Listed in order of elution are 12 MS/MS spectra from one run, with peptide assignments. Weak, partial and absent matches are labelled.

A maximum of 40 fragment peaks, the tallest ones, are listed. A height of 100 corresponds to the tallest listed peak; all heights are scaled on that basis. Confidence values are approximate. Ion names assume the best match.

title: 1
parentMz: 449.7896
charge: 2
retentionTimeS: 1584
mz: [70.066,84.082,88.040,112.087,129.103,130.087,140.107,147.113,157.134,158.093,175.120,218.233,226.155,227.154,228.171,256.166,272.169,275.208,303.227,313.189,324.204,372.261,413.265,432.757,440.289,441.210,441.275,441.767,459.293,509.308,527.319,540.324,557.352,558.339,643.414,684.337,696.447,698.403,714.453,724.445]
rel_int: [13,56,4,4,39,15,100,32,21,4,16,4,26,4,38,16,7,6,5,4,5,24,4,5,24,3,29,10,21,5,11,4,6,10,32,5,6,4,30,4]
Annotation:
* 147.11 = y1
* 275.21 = y2
* 372.26 = y3
* 643.41 = y5
* 714.45 = y6
* 256.17 = b2
* 527.32 = b4
* 129.10 = y1-H2O
* 130.09 = y1-NH3
* 696.45 = y6-H2O
* 509.31 = b4-H2O
* 157.13 = a1
* 228.17 = a2
* 441.28 = parent-NH3++
* 226.16 = internal-PK
* 70.07 = imm P
* 84.08 = imm K-NH3
First choice: K(+56.03)ASK(+56.03)PKK
Reliability: 75%
Alternative assignments: K(+56.03)AK(+56.03)SPKK, 5%; (+56.03)-KASK(+56.03)PKK, 5%

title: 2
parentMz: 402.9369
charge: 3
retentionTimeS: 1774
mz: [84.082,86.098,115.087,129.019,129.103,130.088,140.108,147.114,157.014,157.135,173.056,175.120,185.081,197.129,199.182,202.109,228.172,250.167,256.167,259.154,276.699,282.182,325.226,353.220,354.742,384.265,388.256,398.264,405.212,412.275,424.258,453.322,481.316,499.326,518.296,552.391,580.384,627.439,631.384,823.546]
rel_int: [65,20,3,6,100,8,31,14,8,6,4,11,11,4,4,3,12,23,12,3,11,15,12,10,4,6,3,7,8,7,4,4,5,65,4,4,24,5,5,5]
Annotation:
* 147.11 = y1
* 499.33 = y4
* 250.17 = y4++
* 823.55 = y7
* 412.28 = y7++
* 256.17 = b2
* 384.27 = b3
* 481.32 = b4
* 580.38 = b5
* 354.74 = b6++
* 129.10 = y1-H2O
* 130.09 = y1-NH3
* 282.18 = b5-NH3++
* 157.14 = a1
* 228.17 = a2
* 453.32 = a4
* 552.39 = a5
* 325.23 = internal-KPV
* 353.22 = internal-PK(+56.03)A
* 84.08 = imm K-NH3
First choice: K(+56.03)AKPVKPK(+56.03)AK
Reliability: 90%

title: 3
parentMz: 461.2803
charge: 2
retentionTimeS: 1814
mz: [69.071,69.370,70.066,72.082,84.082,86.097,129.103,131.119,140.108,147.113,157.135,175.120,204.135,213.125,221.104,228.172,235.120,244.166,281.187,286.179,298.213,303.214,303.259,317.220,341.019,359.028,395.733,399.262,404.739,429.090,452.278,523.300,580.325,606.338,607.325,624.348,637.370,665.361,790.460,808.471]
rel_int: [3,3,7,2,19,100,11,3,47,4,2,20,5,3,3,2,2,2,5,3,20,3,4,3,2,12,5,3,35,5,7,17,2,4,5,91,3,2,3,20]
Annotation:
* 175.12 = y1
* 303.21 = y2
* 523.30 = y4
* 624.35 = y5
* 808.47 = y6
* 404.74 = y6++
* 298.21 = b2
* 399.26 = b3
* 606.34 = y5-H2O
* 607.33 = y5-NH3
* 790.46 = y6-H2O
* 395.73 = y6-H2O++
* 281.19 = b2-NH3
* 452.28 = parent-H2O++
* 286.18 = internal-K(+56.03)T
* 84.08 = imm K-NH3
* 86.10 = imm L/I
First choice: IK(+56.03)TGYKR
Reliability: 90%

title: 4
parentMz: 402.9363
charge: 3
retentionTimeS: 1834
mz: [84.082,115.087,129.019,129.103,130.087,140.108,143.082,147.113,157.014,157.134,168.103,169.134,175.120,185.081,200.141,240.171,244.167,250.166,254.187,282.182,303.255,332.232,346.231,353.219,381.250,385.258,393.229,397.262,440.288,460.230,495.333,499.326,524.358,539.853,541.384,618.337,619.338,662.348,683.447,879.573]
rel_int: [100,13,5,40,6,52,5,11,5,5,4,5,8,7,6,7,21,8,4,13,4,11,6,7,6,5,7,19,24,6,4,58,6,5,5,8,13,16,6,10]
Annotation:
* 147.11 = y1
* 499.33 = y4
* 250.17 = y4++
* 683.45 = y5
* 879.57 = y7
* 440.29 = y7++
* 539.85 = y9++
* 200.14 = b2
* 524.36 = b5
* 495.33 = b8++
* 129.10 = y1-H2O
* 130.09 = y1-NH3
* 346.23 = b6-NH3++
* 397.26 = parent-NH3+++
* 353.22 = internal-PK(+56.03)A
* 381.25 = internal-PVK(+56.03)
* 84.08 = imm K-NH3
First choice: KAKPVK(+56.03)PK(+56.03)AK
Reliability: 90%

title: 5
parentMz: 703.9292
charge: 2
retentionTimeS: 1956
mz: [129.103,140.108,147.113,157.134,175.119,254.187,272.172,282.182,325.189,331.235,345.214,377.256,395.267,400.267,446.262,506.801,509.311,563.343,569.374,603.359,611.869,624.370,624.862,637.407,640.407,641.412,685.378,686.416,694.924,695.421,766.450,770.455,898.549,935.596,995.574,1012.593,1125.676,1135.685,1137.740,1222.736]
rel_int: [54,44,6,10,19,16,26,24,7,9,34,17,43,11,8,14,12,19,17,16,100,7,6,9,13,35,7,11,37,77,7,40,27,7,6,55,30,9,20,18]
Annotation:
* 175.12 = y1
* 272.17 = y2
* 400.27 = y3
* 641.41 = y5
* 770.46 = y6
* 898.55 = y7
* 1012.59 = y8
* 506.80 = y8++
* 1125.68 = y9
* 563.34 = y9++
* 1222.74 = y10
* 611.87 = y10++
* 282.18 = b2
* 395.27 = b3
* 509.31 = b4
* 637.41 = b5
* 766.45 = b6
* 1135.69 = b9
* 995.57 = y8-NH3
* 603.36 = y10-NH3++
* 377.26 = b3-H2O
* 157.13 = a1
* 254.19 = a2
* 694.92 = parent-H2O++
* 695.42 = parent-NH3++
* 325.19 = internal-PLN
First choice: K(+56.03)PLNKEGK(+56.03)KPR
Reliability: 50%
Alternative assignments: (+56.03)-KPLNKEGK(+56.03)KPR, 30%; K(+56.03)PLNKEGKK(+56.03)PR, 5%
The site of the modification is ambiguous.

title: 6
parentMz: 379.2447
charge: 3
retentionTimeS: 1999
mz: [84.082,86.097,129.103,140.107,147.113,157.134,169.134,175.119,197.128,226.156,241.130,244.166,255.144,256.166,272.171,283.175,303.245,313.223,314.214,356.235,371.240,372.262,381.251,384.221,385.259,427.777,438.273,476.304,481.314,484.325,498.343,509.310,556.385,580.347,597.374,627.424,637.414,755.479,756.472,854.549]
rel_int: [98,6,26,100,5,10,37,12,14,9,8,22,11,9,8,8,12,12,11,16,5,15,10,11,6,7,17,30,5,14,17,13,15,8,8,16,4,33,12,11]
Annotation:
* 147.11 = y1
* 244.17 = y2
* 372.26 = y3
* 556.39 = y4
* 627.42 = y5
* 314.21 = y5++
* 755.48 = y7
* 854.55 = y8
* 427.78 = y8++
* 476.30 = y9++
* 381.25 = b3
* 438.27 = b4
* 509.31 = b5
* 580.35 = b6
* 129.10 = y1-H2O
* 226.16 = y2-H2O
* 157.13 = a1
* 481.31 = a5
* 84.08 = imm K-NH3
First choice: (+56.03)-KPVGAAK(+56.03)KPK
Reliability: 65%
Alternative assignments: K(+56.03)PVGAAK(+56.03)KPK, 25%
The site of the modification is ambiguous.

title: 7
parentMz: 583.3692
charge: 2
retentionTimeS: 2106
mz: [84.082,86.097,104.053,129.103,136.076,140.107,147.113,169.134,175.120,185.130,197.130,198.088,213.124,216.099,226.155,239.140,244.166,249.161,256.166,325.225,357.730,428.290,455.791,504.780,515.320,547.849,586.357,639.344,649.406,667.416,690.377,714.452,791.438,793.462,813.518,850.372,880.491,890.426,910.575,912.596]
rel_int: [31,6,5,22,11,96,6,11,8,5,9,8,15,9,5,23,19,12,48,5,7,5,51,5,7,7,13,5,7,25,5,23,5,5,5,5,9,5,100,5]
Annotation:
* 147.11 = y1
* 244.17 = y2
* 428.29 = y3
* 515.32 = y4
* 586.36 = y5
* 714.45 = y6
* 357.73 = y6++
* 813.52 = y7
* 910.58 = y8
* 455.79 = y8++
* 547.85 = y9++
* 256.17 = b2
* 129.10 = y1-H2O
* 226.16 = y2-H2O
* 239.14 = b2-NH3
* 325.23 = a3
* 169.13 = internal-PV-CO
* 197.13 = internal-PV
* 667.42 = internal-PVKASK(+56.03)
* 84.08 = imm K-NH3
First choice: AK(+56.03)PVKASK(+56.03)PK
Reliability: 90%

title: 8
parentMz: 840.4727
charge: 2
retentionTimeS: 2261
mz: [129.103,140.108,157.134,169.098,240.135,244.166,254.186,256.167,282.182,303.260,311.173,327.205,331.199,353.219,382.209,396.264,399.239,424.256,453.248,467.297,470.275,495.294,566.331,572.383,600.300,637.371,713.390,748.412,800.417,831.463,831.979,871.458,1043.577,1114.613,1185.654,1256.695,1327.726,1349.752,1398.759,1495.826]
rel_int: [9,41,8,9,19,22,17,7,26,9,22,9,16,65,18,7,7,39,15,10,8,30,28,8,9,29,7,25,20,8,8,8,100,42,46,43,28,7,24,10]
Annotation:
* 244.17 = y2
* 331.20 = y3
* 572.38 = y5
* 1349.75 = b14
* 129.10 = y1-H2O
* 831.46 = parent-H2O++
First choice: K(+72.02)PAAAAAPGTAEKLSPK
Reliability: 30%

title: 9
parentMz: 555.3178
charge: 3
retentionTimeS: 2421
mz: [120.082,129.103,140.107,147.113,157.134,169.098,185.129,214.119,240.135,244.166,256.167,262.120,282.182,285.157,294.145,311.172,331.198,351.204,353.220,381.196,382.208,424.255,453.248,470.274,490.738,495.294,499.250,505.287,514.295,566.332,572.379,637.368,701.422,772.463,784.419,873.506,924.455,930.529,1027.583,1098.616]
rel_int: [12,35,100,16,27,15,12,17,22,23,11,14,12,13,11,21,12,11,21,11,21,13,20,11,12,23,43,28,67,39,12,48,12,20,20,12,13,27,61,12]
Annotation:
* 147.11 = y1
* 244.17 = y2
* 331.20 = y3
* 572.38 = y5
* 701.42 = y6
* 772.46 = y7
* 873.51 = y8
* 930.53 = y9
* 1027.58 = y10
* 514.30 = y10++
* 1098.62 = y11
* 185.13 = b1
* 282.18 = b2
* 353.22 = b3
* 424.26 = b4
* 495.29 = b5
* 566.33 = b6
* 637.37 = b7
* 129.10 = y1-H2O
* 505.29 = y10-H2O++
* 157.13 = a1
* 169.10 = internal-PA
* 214.12 = internal-AAA
* 240.14 = internal-PAA
* 285.16 = internal-AAAA
* 311.17 = internal-PAAA
* 382.21 = internal-PAAAA
* 453.25 = internal-PAAAAA
First choice: (+56.03)-KPAAAAAPGTAEKLSPK
Reliability: 60%
Alternative assignments: K(+56.03)PAAAAAPGTAEKLSPK, 30%
The site of the modification is ambiguous.

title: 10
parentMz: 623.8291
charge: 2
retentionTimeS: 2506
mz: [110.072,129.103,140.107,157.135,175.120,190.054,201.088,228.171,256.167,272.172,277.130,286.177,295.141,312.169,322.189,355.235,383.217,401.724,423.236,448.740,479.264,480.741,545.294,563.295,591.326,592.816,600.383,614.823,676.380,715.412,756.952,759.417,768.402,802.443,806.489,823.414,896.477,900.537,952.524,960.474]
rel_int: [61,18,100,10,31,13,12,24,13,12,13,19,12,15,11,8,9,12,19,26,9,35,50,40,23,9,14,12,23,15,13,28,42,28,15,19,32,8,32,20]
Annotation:
* 175.12 = y1
* 322.19 = y2
* 563.30 = y5
* 676.38 = y6
* 823.41 = y7
* 960.47 = y8
* 480.74 = y8++
* 286.18 = b2
* 423.24 = b3
* 759.42 = y7-CH4SO
* 896.48 = y8-CH4SO
* 448.74 = y8-CH4SO++
* 591.33 = parent-CH4SO++
* 110.07 = imm H
First choice: TK(+56.03)HM(+15.99)LPSGFR picked at isotope +1
Reliability: 90%

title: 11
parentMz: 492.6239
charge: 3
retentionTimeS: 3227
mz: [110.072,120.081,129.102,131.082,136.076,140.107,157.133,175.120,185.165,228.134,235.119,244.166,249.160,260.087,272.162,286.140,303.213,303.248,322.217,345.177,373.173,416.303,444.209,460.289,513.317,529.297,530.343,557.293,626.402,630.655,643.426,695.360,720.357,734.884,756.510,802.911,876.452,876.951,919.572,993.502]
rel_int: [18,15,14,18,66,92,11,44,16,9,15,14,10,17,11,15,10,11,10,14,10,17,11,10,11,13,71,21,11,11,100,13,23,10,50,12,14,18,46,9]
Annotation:
* 175.12 = y1
* 303.21 = y2
* 416.30 = y3
* 530.34 = y4
* 643.43 = y5
* 322.22 = y5++
* 756.51 = y6
* 919.57 = y7
* 460.29 = y7++
* 272.16 = b2
* 444.21 = b4
* 557.29 = b5
* 720.36 = b6
* 513.32 = y4-NH3
* 626.40 = y5-NH3
* 157.13 = a1
* 244.17 = a2
* 529.30 = a5
* 228.13 = internal-IN
* 260.09 = internal-SDG
* 286.14 = internal-DGI
* 373.17 = internal-SDGI
* 136.08 = imm Y
First choice: (+56.03)-KSDGIYIINLKR
Reliability: 50%
Alternative assignments: K(+56.03)SDGIYIINLKR, 35%
The site of the modification is ambiguous.

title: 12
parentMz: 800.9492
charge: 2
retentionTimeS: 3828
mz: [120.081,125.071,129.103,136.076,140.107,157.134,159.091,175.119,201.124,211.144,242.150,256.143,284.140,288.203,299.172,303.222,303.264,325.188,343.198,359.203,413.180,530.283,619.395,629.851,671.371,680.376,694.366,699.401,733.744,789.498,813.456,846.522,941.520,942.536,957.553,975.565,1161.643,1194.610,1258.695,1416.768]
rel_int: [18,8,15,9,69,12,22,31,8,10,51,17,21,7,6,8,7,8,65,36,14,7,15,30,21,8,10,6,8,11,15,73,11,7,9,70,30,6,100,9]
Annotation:
* 175.12 = y1
* 288.20 = y2
* 619.40 = y4
* 789.50 = y6
* 846.52 = y7
* 975.57 = y8
* 1161.64 = y9
* 1258.70 = y10
* 629.85 = y10++
* 680.38 = y11++
* 1416.77 = y12
* 242.15 = b2
* 343.20 = b3
* 957.55 = y8-H2O
* 671.37 = y11-H2O++
* 325.19 = b3-H2O
* 157.13 = a1
* 256.14 = internal-PW-CO
* 284.14 = internal-PW
* 413.18 = internal-PWE
* 120.08 = imm F
* 159.09 = imm W
First choice: K(+56.03)GTPWEGGLFK(+56.03)LR
Reliability: 90%

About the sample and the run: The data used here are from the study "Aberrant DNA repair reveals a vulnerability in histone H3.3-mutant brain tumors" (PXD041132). The analysed material came from Homo sapiens. Sample conditions: strain: U2OS; material: cells (histone gel bands from total extract). Protease: trypsin. Which instrument and fragmentation? Q Exactive HF and HCD.